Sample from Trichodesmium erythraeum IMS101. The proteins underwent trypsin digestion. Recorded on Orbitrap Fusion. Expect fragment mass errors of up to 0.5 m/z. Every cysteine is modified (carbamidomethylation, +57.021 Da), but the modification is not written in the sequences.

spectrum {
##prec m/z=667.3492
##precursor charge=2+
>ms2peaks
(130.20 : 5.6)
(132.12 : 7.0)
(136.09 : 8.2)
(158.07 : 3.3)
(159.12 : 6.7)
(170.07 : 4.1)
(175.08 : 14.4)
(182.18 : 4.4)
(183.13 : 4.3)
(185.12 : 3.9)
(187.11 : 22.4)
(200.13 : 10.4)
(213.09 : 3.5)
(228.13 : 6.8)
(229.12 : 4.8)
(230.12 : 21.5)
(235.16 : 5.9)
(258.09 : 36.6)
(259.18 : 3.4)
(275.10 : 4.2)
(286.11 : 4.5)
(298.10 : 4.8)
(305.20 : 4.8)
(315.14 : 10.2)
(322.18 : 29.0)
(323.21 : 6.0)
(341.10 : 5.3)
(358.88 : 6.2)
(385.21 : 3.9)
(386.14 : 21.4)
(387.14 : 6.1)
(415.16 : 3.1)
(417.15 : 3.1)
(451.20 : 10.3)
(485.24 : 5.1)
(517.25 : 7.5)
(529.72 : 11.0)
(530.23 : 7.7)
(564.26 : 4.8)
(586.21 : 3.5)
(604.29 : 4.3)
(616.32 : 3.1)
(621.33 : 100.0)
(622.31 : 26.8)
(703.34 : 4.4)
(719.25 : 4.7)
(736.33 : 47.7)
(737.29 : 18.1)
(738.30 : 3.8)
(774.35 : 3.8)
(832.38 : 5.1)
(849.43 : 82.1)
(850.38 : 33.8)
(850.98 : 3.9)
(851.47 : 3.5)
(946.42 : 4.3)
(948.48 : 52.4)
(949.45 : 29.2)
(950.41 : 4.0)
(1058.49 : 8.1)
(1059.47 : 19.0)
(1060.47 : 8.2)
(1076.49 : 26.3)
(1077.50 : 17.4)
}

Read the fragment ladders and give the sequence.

Given a precursor m/z of 667.3492 and a charge of 2+, the neutral mass equals 1332.684 Da.

y fragments, read from the C-terminus, starting with one water and one proton (19.018):
y1 175.08: +156.06 = R
y2 322.18: +147.10 = F
y3 451.20: +129.02 = E
y4 564.26: +113.06 = L/I
y5 621.33: +57.07 = G
y6 736.33: +115.00 = D
y7 849.43: +113.10 = L/I
y8 948.48: +99.05 = V
y9 1076.49: +128.01 = K/Q
Subtract the last y ion from the whole peptide (MH+): 257.20 = tentatively A + W, or C(+57.02) + P, or E + K/Q, or R + T, order unknown

b ladder, starting at 1.007 for a proton, read from the N-terminus:
b2 258.09: +257.08 = tentatively A + W, or C(+57.02) + P, or E + K/Q, or R + T, order unknown
b3 386.14: +128.05 = K/Q
b4 485.24: +99.10 = V

So far the sequence reads <gap 257.08>(K/Q)VLDGLEFR, with masses in place of the unread parts. L = Leu or Ile.

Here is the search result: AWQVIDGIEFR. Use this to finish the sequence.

Gap 257.08 -> AW (257.116)
Total: 1332.683 Da calculated, 1332.684 Da from the precursor.

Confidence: 99%
Ions assigned:
- y(1)-NH3, 158.07
- imm W, 159.12
- y(1), 175.08
- a(2), 230.12
- b(2), 258.09
- y(2)-NH3, 305.20
- y(2), 322.18
- b(3), 386.14
- b(3) isotope, 387.14
- y(3), 451.20
- b(4), 485.24
- y(9)-H2O^2, 529.72
- y(4), 564.26
- y(5)-NH3, 604.29
- y(5), 621.33
- y(5) isotope, 622.31
- y(6)-NH3, 719.25
- y(6), 736.33
- y(6) isotope, 737.29
- y(7)-NH3, 832.38
- y(7), 849.43
- y(7) isotope, 850.38
- y(8), 948.48
- y(8) isotope, 949.45
- y(9)-H2O, 1058.49
- y(9)-NH3, 1059.47
- y(9)-NH3 isotope, 1060.47
- y(9), 1076.49
- y(9) isotope, 1077.50